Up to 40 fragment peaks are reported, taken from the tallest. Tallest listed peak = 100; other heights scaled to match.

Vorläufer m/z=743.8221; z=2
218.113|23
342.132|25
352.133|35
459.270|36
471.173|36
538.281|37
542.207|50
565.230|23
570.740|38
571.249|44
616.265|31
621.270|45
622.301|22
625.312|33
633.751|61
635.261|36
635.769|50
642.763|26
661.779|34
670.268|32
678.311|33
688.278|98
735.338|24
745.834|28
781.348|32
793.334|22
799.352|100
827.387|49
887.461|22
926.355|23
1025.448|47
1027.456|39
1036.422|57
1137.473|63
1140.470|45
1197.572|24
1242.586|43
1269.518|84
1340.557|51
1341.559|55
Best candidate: LTWHSC[+71.0371]PEDEAQ
Est. probability: 99%
Molecular formula: C63H91N17O23S
Calculated monoisotopic mass: 1485.6194 Da
Intensity explained: 55%
Cleavages seen: 7 of 11
Source protein: Chromobox protein homolog 3 (CBX3, Q13185)
Organism: Homo sapiens
Order not fixed by the main ion series: L1-H4, P7-E8
Peak assignments: 218.113 (y2), 688.278 (y6), 538.281 (b4), 625.312 (b5), 799.352 (b6), 1025.448 (b8), 1140.470 (b9), 570.740 (b9^2+), 1269.518 (b10), 635.261 (b10^2+), 1340.557 (b11), 670.268 (y6-H2O), 781.348 (b6-H2O), 661.779 (b11-H2O^2+), 342.132 (int. PED), 471.173 (int. PEDE), 542.207 (int. PEDEA), 635.769 (b10^2+ isotope), 1341.559 (b11 isotope)

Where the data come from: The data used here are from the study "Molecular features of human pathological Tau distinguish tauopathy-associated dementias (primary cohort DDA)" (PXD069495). The sample is from Homo sapiens. Recorded for this sample: material: cerebral cortex; clinical group: chronic traumatic encephalopathy; extract: sarkosyl-insoluble fraction. Digestion was done with trypsin. Acquired on timsTOF Pro.